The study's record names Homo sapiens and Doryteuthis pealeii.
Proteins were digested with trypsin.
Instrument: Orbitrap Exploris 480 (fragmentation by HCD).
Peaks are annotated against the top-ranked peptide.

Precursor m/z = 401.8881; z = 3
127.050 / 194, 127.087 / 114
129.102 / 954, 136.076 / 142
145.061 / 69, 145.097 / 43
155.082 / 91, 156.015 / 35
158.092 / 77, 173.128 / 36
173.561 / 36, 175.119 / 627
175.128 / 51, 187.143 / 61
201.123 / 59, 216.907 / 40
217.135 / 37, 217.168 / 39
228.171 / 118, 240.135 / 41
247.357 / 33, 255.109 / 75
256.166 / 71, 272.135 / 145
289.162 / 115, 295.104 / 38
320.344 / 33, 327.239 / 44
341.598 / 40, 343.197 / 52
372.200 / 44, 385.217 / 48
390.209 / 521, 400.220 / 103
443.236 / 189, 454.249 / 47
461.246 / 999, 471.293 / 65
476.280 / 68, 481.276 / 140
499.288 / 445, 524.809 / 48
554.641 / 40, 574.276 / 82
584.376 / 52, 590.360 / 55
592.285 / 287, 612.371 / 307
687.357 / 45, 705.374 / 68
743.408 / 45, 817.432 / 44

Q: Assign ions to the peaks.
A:
* 175.119 = y1 +R
* 289.162 = y2 +N
* 390.209 = y3 +T
* 461.246 = y4 +A
* 592.285 = y5 +M
* 705.374 = y6 +I
* 400.220 = b4
* 499.288 = b5 +V
* 612.371 = b6 +I
* 743.408 = b7 +M
* 158.092 = y1-NH3
* 272.135 = y2-NH3
* 372.200 = y3-H2O
* 443.236 = y4-H2O
* 574.276 = y5-H2O
* 687.357 = y6-H2O
* 481.276 = b5-H2O
* 145.061 = a2
* 471.293 = a5
* 584.376 = a6
* 228.171 = internal-VK
* 327.239 = internal-VKV
* 343.197 = internal-DVK

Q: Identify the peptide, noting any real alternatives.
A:
1) GDVKVIMATNR | 0.99